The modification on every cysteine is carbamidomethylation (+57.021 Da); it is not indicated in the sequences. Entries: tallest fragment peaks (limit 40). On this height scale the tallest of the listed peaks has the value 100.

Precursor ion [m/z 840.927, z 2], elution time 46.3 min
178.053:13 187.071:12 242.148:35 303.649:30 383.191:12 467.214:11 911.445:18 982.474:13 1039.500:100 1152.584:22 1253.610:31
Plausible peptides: {"GELQTIGATTLEEYR": "90%"}
PTMs: none
Calculated mass: 1679.8366 Da
Explained intensity: 67%
Backbone bonds with an ion: 5 of 14
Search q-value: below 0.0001
Organism: Amycolatopsis mediterranei
Labelled peaks: b2+ = 187.07; int(LQ) = 242.15; y7+ = 911.45; y8+ = 982.47; y9+ = 1039.50; y10+ = 1152.58

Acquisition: The sample derives from Amycolatopsis mediterranei S699. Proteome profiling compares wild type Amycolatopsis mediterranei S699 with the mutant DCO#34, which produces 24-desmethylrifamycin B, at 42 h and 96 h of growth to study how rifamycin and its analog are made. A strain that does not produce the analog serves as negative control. Cells lysed in SDS/DTT buffer with heat-freeze cycles and bead beating, acetone/TCA precipitation, trypsin digestion (in-solution or in-gel), nanoLC C18 reversed-phase with data-dependent MS/MS on an Orbitrap. The sample: material: cells. Peptides were generated by digestion with trypsin. MS instrument: Q Exactive.